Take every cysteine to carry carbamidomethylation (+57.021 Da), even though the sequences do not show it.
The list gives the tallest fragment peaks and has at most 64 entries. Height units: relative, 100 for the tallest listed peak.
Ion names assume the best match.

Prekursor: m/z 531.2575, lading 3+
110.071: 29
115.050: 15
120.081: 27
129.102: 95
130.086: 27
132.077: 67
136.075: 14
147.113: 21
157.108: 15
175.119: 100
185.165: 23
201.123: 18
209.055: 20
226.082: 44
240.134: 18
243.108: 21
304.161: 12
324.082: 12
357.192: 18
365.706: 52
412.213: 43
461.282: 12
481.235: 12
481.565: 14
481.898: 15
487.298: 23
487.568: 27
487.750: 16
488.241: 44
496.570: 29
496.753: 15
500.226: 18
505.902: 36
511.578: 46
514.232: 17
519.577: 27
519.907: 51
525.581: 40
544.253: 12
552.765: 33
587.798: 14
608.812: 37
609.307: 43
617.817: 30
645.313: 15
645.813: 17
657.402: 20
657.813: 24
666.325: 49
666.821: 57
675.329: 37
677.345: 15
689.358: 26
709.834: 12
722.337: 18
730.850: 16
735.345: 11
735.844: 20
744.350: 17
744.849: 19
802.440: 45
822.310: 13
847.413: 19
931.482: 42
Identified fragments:
| m/z | ion |
|---|---|
| 120.081 | Imm-F |
| 157.108 | y_1-H2O |
| 175.119 | y_1 |
| 226.082 | b_2-NH3 |
| 243.108 | b_2 |
| 304.161 | y_2 |
| 357.192 | y_5-NH3++ |
| 365.706 | y_5++ |
| 412.213 | y_9+++ |
| 487.750 | y_7-H2O++ |
| 488.241 | y_7-NH3++ |
| 496.753 | y_7++ |
| 525.581 | prec-NH3+++ |
| 552.765 | y_8-NH3++ |
| 608.812 | y_9-H2O++ |
| 609.307 | y_9-NH3++ |
| 617.817 | y_9++ |
| 666.325 | y_10-H2O++ |
| 666.821 | y_10-NH3++ |
| 675.329 | y_10++ |
| 730.850 | y_11-NH3++ |
Suggested sequence: NQDLEFDRNRER
Reliability: 0.99
Modifications: none
Formula: C64H102N24O24
Theoretical neutral mass: 1590.7499 Da
Protein's organism: Sparus aurata
Stretches of unproven order: N1-Q2, L4-E5, F6-D7, R8-R10

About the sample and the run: The sample was sourced from Sparus aurata. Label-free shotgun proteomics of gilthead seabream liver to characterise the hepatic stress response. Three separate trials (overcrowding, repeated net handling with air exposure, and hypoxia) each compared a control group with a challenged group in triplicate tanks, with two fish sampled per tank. The sample: material: liver; trial: overcrowding; time: 54 days. Enzyme used for proteolysis: trypsin. Note that the instrument was Q Exactive.